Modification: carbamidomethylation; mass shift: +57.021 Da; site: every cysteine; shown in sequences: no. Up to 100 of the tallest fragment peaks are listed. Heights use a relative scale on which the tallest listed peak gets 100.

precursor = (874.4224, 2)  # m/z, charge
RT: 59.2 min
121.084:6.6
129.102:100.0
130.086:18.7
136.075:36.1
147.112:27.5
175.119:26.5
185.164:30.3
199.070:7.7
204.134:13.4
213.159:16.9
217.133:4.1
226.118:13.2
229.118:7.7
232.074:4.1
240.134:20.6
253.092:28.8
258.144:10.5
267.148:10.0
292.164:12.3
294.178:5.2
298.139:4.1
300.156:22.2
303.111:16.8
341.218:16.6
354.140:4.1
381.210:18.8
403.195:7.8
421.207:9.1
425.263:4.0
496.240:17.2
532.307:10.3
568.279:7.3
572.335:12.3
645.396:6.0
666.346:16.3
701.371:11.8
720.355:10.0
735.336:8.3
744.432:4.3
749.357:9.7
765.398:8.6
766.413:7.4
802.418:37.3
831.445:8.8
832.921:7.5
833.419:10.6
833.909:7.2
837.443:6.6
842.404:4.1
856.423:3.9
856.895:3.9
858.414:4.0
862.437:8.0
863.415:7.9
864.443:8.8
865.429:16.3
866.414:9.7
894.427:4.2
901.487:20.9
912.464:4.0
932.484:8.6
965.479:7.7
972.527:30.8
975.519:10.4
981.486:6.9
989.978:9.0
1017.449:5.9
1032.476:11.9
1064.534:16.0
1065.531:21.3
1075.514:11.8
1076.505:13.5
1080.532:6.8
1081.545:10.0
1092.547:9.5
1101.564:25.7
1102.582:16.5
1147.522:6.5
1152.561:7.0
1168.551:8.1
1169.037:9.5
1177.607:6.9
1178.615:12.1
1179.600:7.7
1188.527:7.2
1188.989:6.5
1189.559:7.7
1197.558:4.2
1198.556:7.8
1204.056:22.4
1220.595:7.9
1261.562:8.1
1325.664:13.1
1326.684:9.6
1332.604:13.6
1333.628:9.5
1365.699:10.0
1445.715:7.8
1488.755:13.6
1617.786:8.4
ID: DHTNNM[Oxidation]NFLLTNIGK
Estimated probability: 90%
Formula: C74H118N22O25S | Mass error: -3.2 ppm | Protein: Fatty acid synthase (100121447, A0A7M7GC03) | Residues: 813-827 | Taxon: Nasonia vitripennis | Observed mass: 1746.830 Da
Assignments: 129.102 (y1-H2O); 253.092 (b2); 147.112 (y1); 130.086 (y1-NH3); 204.134 (y2); 532.307 (y5); 645.396 (y6); 354.140 (b3)

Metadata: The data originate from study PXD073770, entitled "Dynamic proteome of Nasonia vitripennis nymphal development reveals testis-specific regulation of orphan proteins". Species sampled: Nasonia vitripennis. Proteomic profiling of heads, legs and testes of Nasonia vitripennis males across four successive pupal stages (white, red-eyed white, bicolor, black nymph), with a focus on testis differentiation. Each tissue and stage was sampled as three independent pools of 64 wasps. Digestion was done with trypsin. The instrument in this experiment was Q Exactive HF.